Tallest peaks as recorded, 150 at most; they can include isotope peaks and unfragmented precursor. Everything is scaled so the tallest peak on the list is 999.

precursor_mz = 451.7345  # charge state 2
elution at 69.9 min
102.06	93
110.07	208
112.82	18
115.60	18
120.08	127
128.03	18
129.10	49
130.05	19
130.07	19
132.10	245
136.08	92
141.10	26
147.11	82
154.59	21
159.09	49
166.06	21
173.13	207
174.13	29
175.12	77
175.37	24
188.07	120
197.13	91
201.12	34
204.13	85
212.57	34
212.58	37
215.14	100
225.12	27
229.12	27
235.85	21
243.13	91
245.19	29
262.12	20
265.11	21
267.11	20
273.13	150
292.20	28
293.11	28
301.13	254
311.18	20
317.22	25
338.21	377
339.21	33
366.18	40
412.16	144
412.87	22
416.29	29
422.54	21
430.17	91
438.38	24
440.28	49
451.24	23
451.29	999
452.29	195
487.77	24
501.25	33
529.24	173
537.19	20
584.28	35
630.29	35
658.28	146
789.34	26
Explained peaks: b2 (301.13) | y1 (132.10) | imm. H (110.07) | b4 (529.24) | a2 (273.13) | b5 (658.28) | b3-H2O (412.16) | imm. E (102.06) | imm. Y (136.08) | b3 (430.17) | a5 (630.29) | a4 (501.25) | y2 (245.19)
Match: HYEVEIL
Confidence: 95%
Modifications: none
Elemental formula: C42H63N9O13
Calculated monoisotopic mass: 901.4545 Da
Precursor error: -0.1 ppm
Matched intensity: 32%
Species: Homo sapiens
Specificity: one end was not made by the enzyme
Order not shown by the fragments: H1-Y2

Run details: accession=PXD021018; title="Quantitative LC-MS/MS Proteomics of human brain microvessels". The specimen is from Homo sapiens. Sample details: material: brain microvessels; extract: tryptic peptides (FASP). Proteins were cut into peptides with trypsin. Fragmentation was carried out by HCD, with Q Exactive HF as the instrument.